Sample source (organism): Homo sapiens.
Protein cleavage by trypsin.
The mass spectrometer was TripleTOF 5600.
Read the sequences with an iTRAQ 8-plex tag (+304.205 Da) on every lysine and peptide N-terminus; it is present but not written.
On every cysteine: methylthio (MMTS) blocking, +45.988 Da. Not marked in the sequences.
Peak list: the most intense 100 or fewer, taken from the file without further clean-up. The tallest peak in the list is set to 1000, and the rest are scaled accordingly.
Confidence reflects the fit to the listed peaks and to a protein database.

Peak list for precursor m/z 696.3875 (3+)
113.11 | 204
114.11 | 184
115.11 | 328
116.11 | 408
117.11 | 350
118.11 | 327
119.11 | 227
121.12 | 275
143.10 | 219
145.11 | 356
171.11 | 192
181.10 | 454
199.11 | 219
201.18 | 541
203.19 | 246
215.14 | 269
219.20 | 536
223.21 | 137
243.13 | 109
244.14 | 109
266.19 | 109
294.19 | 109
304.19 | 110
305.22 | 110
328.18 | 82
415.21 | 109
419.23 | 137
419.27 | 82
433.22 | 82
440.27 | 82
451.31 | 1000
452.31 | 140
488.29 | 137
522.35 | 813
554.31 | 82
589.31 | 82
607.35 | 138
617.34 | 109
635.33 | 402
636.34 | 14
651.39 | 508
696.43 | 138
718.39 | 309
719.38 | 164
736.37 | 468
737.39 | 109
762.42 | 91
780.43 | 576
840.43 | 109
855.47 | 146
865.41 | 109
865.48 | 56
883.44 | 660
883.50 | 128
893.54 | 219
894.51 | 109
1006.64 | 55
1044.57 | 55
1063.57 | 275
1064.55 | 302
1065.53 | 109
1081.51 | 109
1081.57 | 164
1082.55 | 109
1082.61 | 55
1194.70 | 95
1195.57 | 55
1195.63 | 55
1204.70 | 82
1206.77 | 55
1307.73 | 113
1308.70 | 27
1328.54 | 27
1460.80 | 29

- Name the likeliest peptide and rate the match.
  NSETFPTILEEAK, 99%

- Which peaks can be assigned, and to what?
  tag reporter at 113.11 | tag reporter at 114.11 | tag reporter at 115.11 | tag reporter at 116.11 | tag reporter at 117.11 | tag reporter at 118.11 | tag reporter at 119.11 | tag reporter at 121.12 | y1+ at 451.31 | y2+ at 522.35 | internal PTILE at 554.31 | b3+ at 635.33 | b3+ 13C at 636.34 | y3+ at 651.39 | y10-NH3++ at 718.39 | b4+ at 736.37 | y4-H2O+ at 762.42 | y4+ at 780.43 | b5+ at 883.44 | y5+ at 893.54 | y8+ at 1204.70

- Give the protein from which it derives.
  Protein diaphanous homolog 1 (DIAPH1, O60610), residues 1253 to 1265.